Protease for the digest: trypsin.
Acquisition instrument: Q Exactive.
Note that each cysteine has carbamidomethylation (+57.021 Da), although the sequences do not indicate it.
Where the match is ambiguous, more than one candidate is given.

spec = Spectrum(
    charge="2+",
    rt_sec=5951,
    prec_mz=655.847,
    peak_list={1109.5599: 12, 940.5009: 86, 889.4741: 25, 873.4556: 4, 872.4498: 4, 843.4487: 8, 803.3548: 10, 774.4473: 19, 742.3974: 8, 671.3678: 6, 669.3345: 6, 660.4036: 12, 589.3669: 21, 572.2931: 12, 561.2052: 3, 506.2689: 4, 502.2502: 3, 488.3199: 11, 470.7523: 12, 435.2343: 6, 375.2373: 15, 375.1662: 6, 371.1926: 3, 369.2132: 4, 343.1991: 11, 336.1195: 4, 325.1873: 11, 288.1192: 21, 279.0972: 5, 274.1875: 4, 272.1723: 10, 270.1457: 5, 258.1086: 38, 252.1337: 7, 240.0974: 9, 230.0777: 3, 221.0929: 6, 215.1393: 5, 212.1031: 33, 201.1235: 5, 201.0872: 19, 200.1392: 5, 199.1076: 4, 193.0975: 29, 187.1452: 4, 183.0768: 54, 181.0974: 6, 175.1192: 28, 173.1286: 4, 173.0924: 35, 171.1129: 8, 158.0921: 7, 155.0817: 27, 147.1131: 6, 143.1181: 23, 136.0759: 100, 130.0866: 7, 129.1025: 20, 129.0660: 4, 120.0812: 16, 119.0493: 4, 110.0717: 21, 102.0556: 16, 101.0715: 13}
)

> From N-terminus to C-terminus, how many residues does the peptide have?
12 amino acid residues.

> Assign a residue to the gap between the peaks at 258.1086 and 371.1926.
Spacing 113.0840 -> leucine or isoleucine (L/I), residue mass 113.0841.

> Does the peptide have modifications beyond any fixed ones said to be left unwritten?
Negative.

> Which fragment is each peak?
- imm Y, 136.0759
- y8, 940.5009
- b2-H2O, 183.0768
- b3, 258.1086
- a2, 173.0924
- y1, 175.1192
- int. GI-CO, 143.1181
- imm H, 110.0717
- b2, 201.0872
- a1, 102.0556
- int. AG-CO, 101.0715
- y4, 572.2931
- y8++, 470.7523
- a4, 343.1991
- y2, 272.1723
- b3-H2O, 240.0974
- int. GI, 171.1129
- y7, 843.4487
- y6, 742.3974
- int. PTA-H2O, 252.1337
- y1-NH3, 158.0921
- y3, 435.2343
- int. PTAVHY, 669.3345
- int. PT-H2O, 181.0974
- y5, 671.3678
- int. PTA, 270.1457
- int. PT, 199.1076
- int. PTAVH, 506.2689
- int. AG, 129.0660
- int. GIPT, 369.2132
- b4, 371.1926

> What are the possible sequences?
EAGIPTAVHYPR
Est. probability: 0.99
Alternative assignments: none close

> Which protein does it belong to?
DegT/DnrJ/EryC1/StrS aminotransferase family protein (L490_5011, A0ABR4RGA7), residues 301 to 312.

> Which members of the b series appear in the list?
b2, b3 and b4.

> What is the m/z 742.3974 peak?
m/z 742.3974 is identified as y6, representing the last 6 residues (AVHYPR), charge 1+.

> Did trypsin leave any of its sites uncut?
No, none.